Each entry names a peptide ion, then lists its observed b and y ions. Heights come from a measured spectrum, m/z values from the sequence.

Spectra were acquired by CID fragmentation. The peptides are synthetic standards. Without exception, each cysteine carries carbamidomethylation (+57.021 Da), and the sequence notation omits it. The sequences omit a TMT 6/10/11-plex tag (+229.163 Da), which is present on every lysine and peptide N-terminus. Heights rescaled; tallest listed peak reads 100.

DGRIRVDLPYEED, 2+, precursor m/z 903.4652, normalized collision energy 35
836.9464 = 100 (b12²⁺)
765.3301 = 48 (y6)
731.3702 = 44 (y12²⁺)
772.4252 = 33 (b11²⁺)
1041.6002 = 29 (b7)
652.2460 = 13 (y5)
827.5049 = 13 (b5)
521.3038 = 10 (b7²⁺)
880.3571 = 9 (y7)
345.1971 = 7 (b1)
1154.6843 = 7 (b8)
1461.7333 = 6 (y12)
577.8458 = 4 (b8²⁺)
707.9039 = 4 (b10²⁺)
555.1933 = 3 (y4)
671.4038 = 3 (b4)
402.2186 = 2 (b2)
558.3197 = 2 (b3)
624.8090 = 2 (y10²⁺)
626.3722 = 2 (b9²⁺)
702.8595 = 2 (y11²⁺)
926.5733 = 2 (b6)
979.4255 = 2 (y8)
1135.5266 = 2 (y9)
1248.6107 = 2 (y10)
1543.8430 = 2 (b11)
463.7903 = 1 (b6²⁺)

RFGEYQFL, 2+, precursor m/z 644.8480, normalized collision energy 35
505.7665 = 100 (b6²⁺)
579.3007 = 94 (b7²⁺)
570.2922 = 88 (y4)
1010.5257 = 35 (b6)
360.2055 = 24 (b4²⁺)
441.7372 = 18 (b5²⁺)
719.4038 = 18 (b4)
279.1703 = 12 (y2)
386.2713 = 12 (b1)
882.4671 = 12 (b5)
533.3397 = 6 (b2)
590.3612 = 6 (b3)

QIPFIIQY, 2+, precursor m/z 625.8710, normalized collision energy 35
471.3128 = 100 (b2)
828.5181 = 46 (b5)
941.6022 = 37 (b6)
536.3079 = 32 (y4)
310.1397 = 12 (y2)
423.2238 = 10 (y3)
780.4291 = 8 (y6)
715.4340 = 7 (b4)
1069.6608 = 3 (b7)
358.2288 = 2 (b1)
182.0812 = 1 (y1)
568.3656 = 1 (b3)

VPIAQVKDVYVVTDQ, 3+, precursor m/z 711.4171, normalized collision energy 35
885.5501 = 100 (b12²⁺)
836.0159 = 67 (b11²⁺)
786.4817 = 39 (b10²⁺)
936.0740 = 36 (b13²⁺)
993.5874 = 30 (b14²⁺)
655.4158 = 19 (b8²⁺)
462.2195 = 12 (y4)
561.2878 = 12 (y5)
363.1510 = 10 (y3)
837.5396 = 10 (b6)
597.9023 = 9 (b7²⁺)
262.1034 = 5 (y2)
697.8901 = 5 (y10²⁺)
724.3512 = 5 (y6)
902.5063 = 3 (y14²⁺)
329.2386 = 2 (b1)
648.3558 = 2 (y9²⁺)
823.4196 = 2 (y7)
938.4465 = 2 (y8)
539.3754 = 1 (b3)
610.4125 = 1 (b4)
738.4711 = 1 (b5)
797.4379 = 1 (y12²⁺)

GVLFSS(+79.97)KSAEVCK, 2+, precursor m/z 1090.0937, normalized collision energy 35
902.4595 = 100 (b12²⁺)
1279.7444 = 15 (y7)
376.2757 = 12 (y1)
635.3748 = 9 (y3)
764.4174 = 9 (y4)
947.0015 = 8 (y12²⁺)
646.4125 = 7 (b4)
897.4673 = 6 (y11²⁺)
922.4865 = 6 (y6)
1446.7428 = 6 (y8)
536.3064 = 5 (y2)
733.4446 = 5 (b5)
835.4545 = 5 (y5)
386.2601 = 4 (b2)
499.3441 = 4 (b3)
840.9252 = 3 (y10²⁺)
900.4429 = 3 (b6)
1544.8126 = 3 (b10)
822.4442 = 2 (b11²⁺)
1415.7700 = 2 (b9)
1643.8810 = 2 (b11)
723.8751 = 1 (y8²⁺)
767.3911 = 1 (y9²⁺)
772.9099 = 1 (b10²⁺)
1533.7748 = 1 (y9)

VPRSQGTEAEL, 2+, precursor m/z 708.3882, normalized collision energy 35
642.8409 = 100 (b10²⁺)
1087.5378 = 43 (y10)
542.8011 = 30 (b8²⁺)
669.4245 = 25 (b4)
578.3196 = 17 (b9²⁺)
329.2386 = 16 (b1)
747.3519 = 10 (y7)
1084.5948 = 10 (b8)
461.2242 = 4 (y4)
478.2798 = 4 (b7²⁺)
1155.6320 = 4 (b9)
399.2452 = 3 (b5²⁺)
582.3925 = 3 (b3)
427.7559 = 2 (b6²⁺)
797.4831 = 2 (b5)
955.5522 = 2 (b7)
332.1816 = 1 (y3)
619.2933 = 1 (y6)
854.5046 = 1 (b6)

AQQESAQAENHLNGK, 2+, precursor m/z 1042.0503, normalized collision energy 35
972.4948 = 100 (b7)
911.5260 = 80 (y6)
686.3671 = 61 (b4)
1111.6057 = 61 (y8)
547.3401 = 51 (y3)
1397.7334 = 51 (y11)
797.4831 = 47 (y5)
1172.5745 = 47 (b9)
773.3991 = 43 (b5)
844.4362 = 37 (b6)
433.2972 = 35 (y2)
1286.6174 = 35 (b10)
376.2757 = 33 (y1)
660.4242 = 33 (y4)
1423.6764 = 33 (b11)
825.9053 = 29 (b13²⁺)
557.3245 = 27 (b3)
1536.7604 = 27 (b12)
1310.7014 = 24 (y10)
429.2659 = 18 (b2)
1650.8033 = 18 (b13)
1707.8248 = 12 (b14)
854.4160 = 10 (b14²⁺)
1239.6643 = 10 (y9)
1043.5319 = 8 (b8)
1526.7760 = 8 (y12)
1654.8346 = 8 (y13)
520.7880 = 6 (y7²⁺)
556.3065 = 6 (y8²⁺)
712.3418 = 6 (b11²⁺)
768.8839 = 6 (b12²⁺)
827.9210 = 6 (y13²⁺)
301.2073 = 4 (b1)

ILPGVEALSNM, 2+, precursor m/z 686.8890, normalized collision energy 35
456.3383 = 100 (b2)
1022.6448 = 86 (b8)
909.5607 = 75 (b7)
917.4397 = 50 (y9)
1109.6768 = 39 (b9)
838.5236 = 36 (b6)
709.4810 = 29 (b5)
351.1333 = 25 (y3)
664.2971 = 21 (y6)
264.1013 = 14 (y2)
343.2543 = 14 (b1)
535.2545 = 14 (y5)
464.2173 = 11 (y4)
1030.5238 = 11 (y10)
610.4125 = 7 (b4)

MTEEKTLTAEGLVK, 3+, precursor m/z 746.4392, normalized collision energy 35
796.9339 = 100 (b10²⁺)
646.3702 = 99 (b7²⁺)
825.4446 = 79 (b11²⁺)
881.9867 = 73 (b12²⁺)
645.4497 = 71 (y4)
732.4127 = 67 (b9²⁺)
696.8941 = 48 (b8²⁺)
946.5771 = 47 (y7)
931.5209 = 42 (b13²⁺)
376.2757 = 40 (y1)
939.0534 = 37 (y13²⁺)
475.3441 = 36 (y2)
845.5294 = 33 (y6)
774.4922 = 32 (y5)
589.8282 = 29 (b6²⁺)
824.0083 = 25 (y11²⁺)
759.4870 = 22 (y10²⁺)
591.3010 = 19 (b3)
720.3436 = 19 (b4)
539.3044 = 15 (b5²⁺)
588.4282 = 14 (y3)
580.8580 = 11 (y9²⁺)
888.5296 = 11 (y12²⁺)
1059.6611 = 11 (y8)
361.2107 = 8 (b1)
1160.7089 = 8 (y9)
462.2584 = 4 (b2)
473.7922 = 4 (y7²⁺)
1077.6014 = 3 (b5)
1291.7332 = 3 (b7)
1592.8606 = 1 (b10)

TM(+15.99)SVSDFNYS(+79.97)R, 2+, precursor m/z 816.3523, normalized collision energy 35
866.4127 = 100 (b6)
766.2920 = 79 (y5)
751.3857 = 17 (b5)
664.3537 = 15 (b4)
1127.5240 = 14 (b8)
1013.4811 = 11 (b7)
968.3510 = 10 (y7)
619.2236 = 9 (y4)
505.1806 = 7 (y3)
881.3189 = 7 (y6)
651.2470 = 6 (y10²⁺)
478.2533 = 5 (b2)
565.2853 = 5 (b3)
1457.5857 = 5 (b10)
1154.4514 = 4 (y9)
1290.5874 = 4 (b9)
331.2179 = 3 (b1)
534.2133 = 3 (y8²⁺)
577.7293 = 3 (y9²⁺)
1067.4193 = 3 (y8)
441.1631 = 2 (y6²⁺)
484.6791 = 2 (y7²⁺)
1301.4868 = 2 (y10)
342.1173 = 1 (y2)

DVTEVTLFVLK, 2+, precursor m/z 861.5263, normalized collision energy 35
674.3558 = 100 (b4)
949.6284 = 87 (y6)
735.4966 = 80 (y4)
773.4243 = 77 (b5)
489.3598 = 67 (y2)
1134.6244 = 59 (b8)
376.2757 = 57 (y1)
1048.6968 = 50 (y7)
987.5560 = 47 (b7)
588.4282 = 45 (y3)
345.1971 = 43 (b1)
1233.6929 = 42 (b9)
1278.7871 = 41 (y9)
874.4719 = 37 (b6)
848.5807 = 34 (y5)
444.2656 = 27 (b2)
545.3132 = 26 (b3)
1177.7394 = 22 (y8)
1346.7769 = 17 (b10)
1377.8555 = 16 (y10)
589.3734 = 10 (y8²⁺)

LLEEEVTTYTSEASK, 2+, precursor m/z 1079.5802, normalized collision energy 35
843.4661 = 100 (b5)
1216.6259 = 92 (y9)
942.5345 = 79 (b6)
851.4672 = 57 (y6)
1014.5305 = 55 (y7)
1115.5781 = 47 (y8)
1315.6943 = 45 (y10)
714.4235 = 44 (b4)
585.3809 = 39 (b3)
534.3448 = 32 (y3)
1043.5822 = 32 (b7)
750.4195 = 31 (y5)
1444.7368 = 29 (y11)
1573.7794 = 29 (y12)
456.3383 = 20 (b2)
463.3078 = 19 (y2)
343.2543 = 18 (b1)
1702.8220 = 18 (y13)
1815.9061 = 17 (y14)
1408.7408 = 14 (b10)
1144.6299 = 13 (b8)
376.2757 = 12 (y1)
663.3875 = 11 (y4)
1624.8156 = 10 (b12)
1695.8527 = 9 (b13)
1307.6932 = 7 (b9)
1782.8846 = 5 (b14)
1495.7729 = 2 (b11)
558.2927 = 1 (y8²⁺)